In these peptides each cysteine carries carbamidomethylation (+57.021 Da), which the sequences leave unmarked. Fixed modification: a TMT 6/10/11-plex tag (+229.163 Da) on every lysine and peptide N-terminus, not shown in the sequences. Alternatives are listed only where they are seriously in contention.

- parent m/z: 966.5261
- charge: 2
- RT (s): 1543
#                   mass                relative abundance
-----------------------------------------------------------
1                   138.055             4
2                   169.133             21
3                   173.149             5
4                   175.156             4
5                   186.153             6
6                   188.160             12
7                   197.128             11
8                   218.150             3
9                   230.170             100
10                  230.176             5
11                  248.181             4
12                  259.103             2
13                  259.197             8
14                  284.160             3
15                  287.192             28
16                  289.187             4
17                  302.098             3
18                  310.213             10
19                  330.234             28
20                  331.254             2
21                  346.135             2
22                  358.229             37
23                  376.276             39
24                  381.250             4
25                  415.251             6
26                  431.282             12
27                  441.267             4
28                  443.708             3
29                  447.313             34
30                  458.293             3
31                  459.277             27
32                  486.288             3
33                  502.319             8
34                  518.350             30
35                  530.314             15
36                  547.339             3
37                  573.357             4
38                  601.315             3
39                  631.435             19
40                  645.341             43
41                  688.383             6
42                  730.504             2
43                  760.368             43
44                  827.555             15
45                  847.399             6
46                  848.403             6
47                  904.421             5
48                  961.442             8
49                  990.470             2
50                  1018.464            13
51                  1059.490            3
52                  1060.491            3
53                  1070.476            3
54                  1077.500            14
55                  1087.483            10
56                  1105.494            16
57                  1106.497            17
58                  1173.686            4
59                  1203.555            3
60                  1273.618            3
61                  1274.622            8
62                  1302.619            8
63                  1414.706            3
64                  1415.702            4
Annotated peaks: intact tag 230.170, b5 645.341, b6 760.368, y1 376.276, b2 358.229, y2 447.313, y3 518.350, b1 287.192, a2 330.234, b3 459.277, internal PV-CO 169.133, y4 631.435, b11 isotope 1106.497, b11 1105.494, y6 827.555, b4 530.314, a11 1077.500, b10 1018.464, a3 431.282, internal PV 197.128, b11-H2O 1087.483, internal PVL 310.213, a4 502.319, a1 259.197, b9 961.442, b7 847.399, b8 904.421, b3-H2O 441.267, b14 isotope 1415.702, internal PVLA 381.250, internal ADD 302.098, internal SPV 284.160, b14 1414.706, y5 730.504, a10 990.470, internal SGGG 259.103
Top hit: GATADDSGGGSPVLAAK
Estimated confidence: 99%
Modified residues: only the fixed ones | Elemental formula: C76[13C]8H140N20[15N]2O29 | Bond coverage: 16 of 16 | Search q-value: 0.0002 | Observed mass: 1931.038 Da | Order not fixed by the main ion series: none

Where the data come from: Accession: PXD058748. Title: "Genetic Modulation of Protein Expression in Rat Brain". Source organism: Rattus norvegicus. The sample: material: whole brain. Digestion of the proteins employed trypsin. MS instrument: Orbitrap Fusion | fragmentation: HCD.